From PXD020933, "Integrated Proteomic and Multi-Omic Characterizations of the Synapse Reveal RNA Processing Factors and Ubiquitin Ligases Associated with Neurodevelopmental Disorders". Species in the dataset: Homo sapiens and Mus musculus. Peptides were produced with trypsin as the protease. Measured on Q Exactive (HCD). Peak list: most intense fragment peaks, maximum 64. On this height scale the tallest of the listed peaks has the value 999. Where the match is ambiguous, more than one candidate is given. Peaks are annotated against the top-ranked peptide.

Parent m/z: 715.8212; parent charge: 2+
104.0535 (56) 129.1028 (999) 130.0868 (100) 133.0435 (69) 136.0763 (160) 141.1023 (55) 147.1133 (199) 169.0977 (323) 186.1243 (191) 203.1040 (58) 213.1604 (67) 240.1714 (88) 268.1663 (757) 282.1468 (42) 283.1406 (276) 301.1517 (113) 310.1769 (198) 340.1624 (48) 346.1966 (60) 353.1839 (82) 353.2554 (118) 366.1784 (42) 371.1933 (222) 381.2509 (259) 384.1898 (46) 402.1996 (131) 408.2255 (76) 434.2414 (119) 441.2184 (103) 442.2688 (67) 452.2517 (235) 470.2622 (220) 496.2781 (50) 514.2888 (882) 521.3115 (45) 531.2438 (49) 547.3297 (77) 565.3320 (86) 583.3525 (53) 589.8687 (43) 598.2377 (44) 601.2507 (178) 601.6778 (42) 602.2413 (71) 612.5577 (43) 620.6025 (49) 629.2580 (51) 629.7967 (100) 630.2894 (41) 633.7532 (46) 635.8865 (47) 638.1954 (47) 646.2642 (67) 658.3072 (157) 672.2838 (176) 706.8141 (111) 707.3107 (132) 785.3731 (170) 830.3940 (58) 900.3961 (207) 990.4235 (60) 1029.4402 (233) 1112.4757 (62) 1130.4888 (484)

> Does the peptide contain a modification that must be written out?
Yes, it is modified: deamidation on N1 and carbamidomethylation on C9.

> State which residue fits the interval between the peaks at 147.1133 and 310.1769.
They sit 163.0636 apart, and that matches tyrosine (Y) (residue mass 163.0633).

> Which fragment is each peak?
y1 at 147.1133, y2 at 310.1769, y3 at 441.2184, y4 at 601.2507, y5 at 672.2838, y6 at 785.3731, y7 at 900.3961, y8 at 1029.4402, y9 at 1130.4888, y10++ at 629.7967, y11++ at 658.3072, b3 at 301.1517, b4 at 402.1996, b5 at 531.2438, b6 at 646.2642, b8 at 830.3940, b9 at 990.4235, y1-H2O at 129.1028, y1-NH3 at 130.0868, y9-H2O at 1112.4757, b3-H2O at 283.1406, b4-H2O at 384.1898, prec-H2O++ at 706.8141, prec-NH3++ at 707.3107, immonium M at 104.0535, immonium C(cam) at 133.0435, immonium Y at 136.0763

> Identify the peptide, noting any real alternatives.
N(+0.98)GKTEDLAC(+57.02)MYK (confident)

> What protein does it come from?
Cullin-3 (Cul3, Q9JLV5, Mus musculus), residues 290 to 301; it is shared, with other genes numbering 1.

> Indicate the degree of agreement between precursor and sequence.
+4.3 ppm, based on a calculated m/z of 715.8182.